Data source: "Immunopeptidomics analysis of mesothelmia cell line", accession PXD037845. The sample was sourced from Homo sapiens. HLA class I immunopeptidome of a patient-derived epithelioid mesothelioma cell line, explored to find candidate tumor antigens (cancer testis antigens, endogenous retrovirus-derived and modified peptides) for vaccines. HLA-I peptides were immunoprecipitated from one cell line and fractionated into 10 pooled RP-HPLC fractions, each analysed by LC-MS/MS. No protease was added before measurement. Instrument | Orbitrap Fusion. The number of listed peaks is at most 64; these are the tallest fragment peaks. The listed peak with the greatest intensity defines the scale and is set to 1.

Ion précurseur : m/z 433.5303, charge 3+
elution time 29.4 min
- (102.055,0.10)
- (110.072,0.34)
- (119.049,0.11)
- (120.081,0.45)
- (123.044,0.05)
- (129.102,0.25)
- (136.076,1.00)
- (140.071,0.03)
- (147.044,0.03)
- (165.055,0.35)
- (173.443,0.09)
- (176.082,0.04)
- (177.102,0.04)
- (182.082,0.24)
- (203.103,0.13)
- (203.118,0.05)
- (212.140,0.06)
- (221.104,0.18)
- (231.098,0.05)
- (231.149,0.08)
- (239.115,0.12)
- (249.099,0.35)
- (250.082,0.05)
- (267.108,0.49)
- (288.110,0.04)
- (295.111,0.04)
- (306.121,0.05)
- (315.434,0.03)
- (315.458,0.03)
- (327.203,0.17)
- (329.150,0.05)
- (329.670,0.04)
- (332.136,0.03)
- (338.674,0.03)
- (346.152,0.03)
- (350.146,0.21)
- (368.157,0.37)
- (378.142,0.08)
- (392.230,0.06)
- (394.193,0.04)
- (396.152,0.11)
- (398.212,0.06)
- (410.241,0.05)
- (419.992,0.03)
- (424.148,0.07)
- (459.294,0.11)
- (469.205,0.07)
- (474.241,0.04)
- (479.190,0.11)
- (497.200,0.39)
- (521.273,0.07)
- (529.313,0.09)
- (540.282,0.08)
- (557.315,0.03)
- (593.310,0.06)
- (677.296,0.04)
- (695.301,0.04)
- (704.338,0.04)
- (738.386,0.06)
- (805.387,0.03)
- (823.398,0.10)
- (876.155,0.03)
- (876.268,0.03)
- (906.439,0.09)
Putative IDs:
1. TEHEPTKM[Oxidation]FY	99%
Formula: C58H83N13O19S | Theoretical neutral mass: 1297.5649 Da | Intensity explained: 69% | Protein match: Protein polybromo-1 (PBRM1, Q86U86) | Order not fixed by the main ion series: T1-E2, P5-T6
Peak annotations:
  102.055 imm E
  110.072 imm H
  120.081 imm F
  136.076 imm Y
  182.082 y1
  203.103 a2
  231.098 b2
  239.115 internal-EH-CO
  249.099 internal-EH-H2O
  267.108 internal-EH
  295.111 internal-M[Oxidation]F
  327.203 internal-PTK
  329.150 y2
  350.146 b3-H2O
  368.157 b3
  378.142 internal-EHE-H2O
  396.152 internal-EHE
  469.205 a4
  474.241 internal-PTKM[Oxidation]
  479.190 b4-H2O
  497.200 b4
  540.282 y4-CH4SO
  677.296 b6-H2O
  695.301 b6
  738.386 y6-CH4SO
  805.387 b7-H2O
  823.398 b7
  906.439 b8-CH4SO